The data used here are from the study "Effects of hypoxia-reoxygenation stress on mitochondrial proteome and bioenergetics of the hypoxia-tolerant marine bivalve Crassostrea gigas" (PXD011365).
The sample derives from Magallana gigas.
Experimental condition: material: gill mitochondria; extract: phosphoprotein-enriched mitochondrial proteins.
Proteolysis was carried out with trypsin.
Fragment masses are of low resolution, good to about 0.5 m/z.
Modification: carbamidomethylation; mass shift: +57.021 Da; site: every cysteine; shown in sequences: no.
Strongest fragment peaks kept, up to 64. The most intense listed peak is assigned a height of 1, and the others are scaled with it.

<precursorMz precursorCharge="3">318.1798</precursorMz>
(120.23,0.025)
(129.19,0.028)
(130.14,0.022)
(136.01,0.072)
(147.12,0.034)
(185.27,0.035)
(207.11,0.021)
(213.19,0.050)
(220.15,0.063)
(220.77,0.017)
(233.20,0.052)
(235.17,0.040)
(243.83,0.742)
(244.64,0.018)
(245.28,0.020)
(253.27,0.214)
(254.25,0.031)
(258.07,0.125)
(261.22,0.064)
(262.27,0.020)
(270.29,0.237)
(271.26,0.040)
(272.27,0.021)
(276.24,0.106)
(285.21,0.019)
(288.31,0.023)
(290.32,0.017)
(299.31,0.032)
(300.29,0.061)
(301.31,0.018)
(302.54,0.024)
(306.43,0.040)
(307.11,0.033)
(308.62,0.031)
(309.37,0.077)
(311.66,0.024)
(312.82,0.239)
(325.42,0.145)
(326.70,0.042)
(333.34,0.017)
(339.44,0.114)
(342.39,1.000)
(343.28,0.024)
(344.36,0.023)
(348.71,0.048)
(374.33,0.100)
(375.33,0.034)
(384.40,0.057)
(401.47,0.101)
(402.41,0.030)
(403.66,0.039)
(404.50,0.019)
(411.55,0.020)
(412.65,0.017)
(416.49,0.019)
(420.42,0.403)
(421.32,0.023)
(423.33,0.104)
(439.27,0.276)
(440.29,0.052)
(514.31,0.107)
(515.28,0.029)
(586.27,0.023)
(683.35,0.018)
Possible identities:
  LRPFYEK - confident
Mods: none
Molecular formula: C46H69N11O11
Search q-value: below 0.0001
Measured neutral mass: 951.518 Da
Residues whose order the peaks leave open: none
Annotation:
* 120.23 = imm. F
* 147.12 = y1
* 253.27 = b2-NH3
* 258.07 = b4++ or y2-H2O
* 270.29 = b2
* 276.24 = y2
* 339.44 = b5++ or a3
* 342.39 = y5++
* 420.42 = y6++
* 439.27 = y3
* 440.29 = y3 M+1
* 514.31 = b4
* 515.28 = b4 M+1
* 586.27 = y4